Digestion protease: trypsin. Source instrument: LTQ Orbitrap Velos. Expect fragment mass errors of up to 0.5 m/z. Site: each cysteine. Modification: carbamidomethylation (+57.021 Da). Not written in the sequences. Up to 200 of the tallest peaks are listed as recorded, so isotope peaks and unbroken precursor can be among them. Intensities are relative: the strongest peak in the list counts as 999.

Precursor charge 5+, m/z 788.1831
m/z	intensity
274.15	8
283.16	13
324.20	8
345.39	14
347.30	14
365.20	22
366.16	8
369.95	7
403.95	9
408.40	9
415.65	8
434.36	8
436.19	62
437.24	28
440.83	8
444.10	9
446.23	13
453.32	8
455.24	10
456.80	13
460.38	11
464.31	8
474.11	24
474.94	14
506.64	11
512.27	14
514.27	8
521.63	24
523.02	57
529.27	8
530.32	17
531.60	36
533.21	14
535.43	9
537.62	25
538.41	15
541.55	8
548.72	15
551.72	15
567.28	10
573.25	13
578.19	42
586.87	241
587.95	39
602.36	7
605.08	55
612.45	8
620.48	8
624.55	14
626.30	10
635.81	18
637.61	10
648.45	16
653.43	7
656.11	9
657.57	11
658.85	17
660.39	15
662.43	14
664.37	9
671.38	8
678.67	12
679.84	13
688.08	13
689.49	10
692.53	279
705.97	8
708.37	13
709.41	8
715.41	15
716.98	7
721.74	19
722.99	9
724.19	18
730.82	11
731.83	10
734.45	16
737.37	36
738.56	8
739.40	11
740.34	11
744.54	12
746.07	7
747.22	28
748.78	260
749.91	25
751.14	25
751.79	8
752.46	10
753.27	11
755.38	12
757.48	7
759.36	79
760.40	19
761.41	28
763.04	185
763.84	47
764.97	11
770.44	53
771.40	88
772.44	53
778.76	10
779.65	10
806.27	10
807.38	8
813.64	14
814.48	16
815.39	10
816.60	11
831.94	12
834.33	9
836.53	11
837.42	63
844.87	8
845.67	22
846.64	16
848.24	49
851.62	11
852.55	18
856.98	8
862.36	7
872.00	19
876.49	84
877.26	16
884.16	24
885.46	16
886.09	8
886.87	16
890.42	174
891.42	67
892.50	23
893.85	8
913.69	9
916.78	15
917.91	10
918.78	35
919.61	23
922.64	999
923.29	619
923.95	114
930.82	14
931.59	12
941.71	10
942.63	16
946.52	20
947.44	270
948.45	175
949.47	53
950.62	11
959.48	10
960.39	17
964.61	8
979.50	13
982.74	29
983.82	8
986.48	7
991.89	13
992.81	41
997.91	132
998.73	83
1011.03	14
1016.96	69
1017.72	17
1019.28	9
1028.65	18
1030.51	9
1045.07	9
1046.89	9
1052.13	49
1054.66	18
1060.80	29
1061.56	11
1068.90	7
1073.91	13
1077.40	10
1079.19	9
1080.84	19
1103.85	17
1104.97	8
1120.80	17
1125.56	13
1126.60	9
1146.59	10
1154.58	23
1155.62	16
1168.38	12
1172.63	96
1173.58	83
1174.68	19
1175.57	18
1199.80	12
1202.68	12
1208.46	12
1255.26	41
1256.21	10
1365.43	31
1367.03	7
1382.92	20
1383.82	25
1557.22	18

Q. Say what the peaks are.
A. 365.20: b3; 436.19: b4; 586.87: b11++; 605.08: y11++; 759.36: b7; 760.40: b7 isotope; 771.40: y14++; 890.42: b8; 891.42: b8 isotope; 922.64: y24+++; 947.44: b9; 948.45: b9 isotope; 982.74: y17++; 997.91: y26+++; 1172.63: b11; 1173.58: b11 isotope

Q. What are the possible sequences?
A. VQHAPPEMGPQPCAEASWQFFMSDKPLHLSVSLSK
How sure: firm

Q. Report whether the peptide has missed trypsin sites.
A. No site was missed.

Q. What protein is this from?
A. S-arrestin (Sag, P15887), residues 178 to 212.

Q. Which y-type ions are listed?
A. y11, y14, y17, y24 and y26.